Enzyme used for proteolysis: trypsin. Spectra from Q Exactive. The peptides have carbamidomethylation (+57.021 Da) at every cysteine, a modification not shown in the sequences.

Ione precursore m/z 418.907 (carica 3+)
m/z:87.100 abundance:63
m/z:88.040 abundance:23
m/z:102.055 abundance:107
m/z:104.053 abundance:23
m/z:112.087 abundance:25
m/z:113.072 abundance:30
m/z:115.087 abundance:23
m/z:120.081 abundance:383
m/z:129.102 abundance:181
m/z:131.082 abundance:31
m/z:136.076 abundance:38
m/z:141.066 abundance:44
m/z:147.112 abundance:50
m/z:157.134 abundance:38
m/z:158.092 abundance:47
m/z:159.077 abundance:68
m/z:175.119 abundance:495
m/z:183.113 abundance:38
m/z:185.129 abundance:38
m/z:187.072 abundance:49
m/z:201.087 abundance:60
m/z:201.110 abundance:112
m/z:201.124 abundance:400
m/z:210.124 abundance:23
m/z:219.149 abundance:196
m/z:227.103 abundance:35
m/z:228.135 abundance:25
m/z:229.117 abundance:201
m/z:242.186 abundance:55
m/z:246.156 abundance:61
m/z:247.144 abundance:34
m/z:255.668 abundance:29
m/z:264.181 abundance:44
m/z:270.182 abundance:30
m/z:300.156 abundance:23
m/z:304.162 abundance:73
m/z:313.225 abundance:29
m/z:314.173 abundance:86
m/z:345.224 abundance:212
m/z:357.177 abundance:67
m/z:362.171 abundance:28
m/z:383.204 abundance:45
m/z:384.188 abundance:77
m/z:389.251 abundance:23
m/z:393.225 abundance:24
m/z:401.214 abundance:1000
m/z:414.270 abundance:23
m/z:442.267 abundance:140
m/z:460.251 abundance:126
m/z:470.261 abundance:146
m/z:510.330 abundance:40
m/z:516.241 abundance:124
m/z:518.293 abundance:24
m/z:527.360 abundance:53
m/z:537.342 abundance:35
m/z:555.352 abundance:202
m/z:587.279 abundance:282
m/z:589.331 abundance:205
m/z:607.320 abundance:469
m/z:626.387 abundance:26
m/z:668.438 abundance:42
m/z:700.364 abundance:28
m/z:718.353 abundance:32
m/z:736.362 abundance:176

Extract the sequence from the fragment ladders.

The 3+ precursor at m/z 418.907 corresponds to a neutral mass of 1253.699 Da.

y fragments, read from the C-terminus, starting with one water and one proton (19.018):
y1 175.119: +156.101 = R
y2 304.162: +129.043 = E
y3 401.214: +97.052 = P
y4 516.241: +115.027 = D
y5 587.279: +71.038 = A
y6 700.364: +113.085 = L/I
Delta mass, final y ion to intact peptide (MH+): 554.34 = a stretch that the mass alone does not identify

Reading the b ions from the N-terminus, with a proton (1.007) as the start:
b2 242.186: +241.179 = a gap consistent with K + L/I
b3 313.225: +71.039 = A
b4 442.267: +129.042 = E
b5 555.352: +113.085 = L/I
b6 668.438: +113.086 = L/I

Putting the steps together: [gap 241.179]AELLADPER. This is not a full sequence. L stands for leucine or isoleucine, which have the same mass.

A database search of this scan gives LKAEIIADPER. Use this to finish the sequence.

Gap 241.179 -> LK (241.179)
Calculated mass 1253.698 Da; observed 1253.699 Da.

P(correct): 99%
Matched peaks: imm(D) (88.040), imm(E) (102.055), imm(R-17) (112.087), int. IA-28 (157.134), y1-17 (158.092), int. AD-28 (159.077), y1 (175.119), int. IA (185.129), int. AD (187.072), int. AE (201.087), y3^2 (201.110), int. PE (227.103), b2 (242.186), int. IAD (300.156), y2 (304.162), b3 (313.225), int. AEI (314.173), y3-18 (383.204), y3-17 (384.188), y3 (401.214), a4 (414.270), b4 (442.267), y4 (516.241), b5-18 (537.342), b5 (555.352), y5 (587.279), b6 (668.438), y6 (700.364)
Probable co-eluting peptide: VEFDVAR/2 at m/z 418.22, with b2 (229.117), y2 (246.156), y3 (345.224), y4 (460.251), y5 (607.320), y6 (736.362)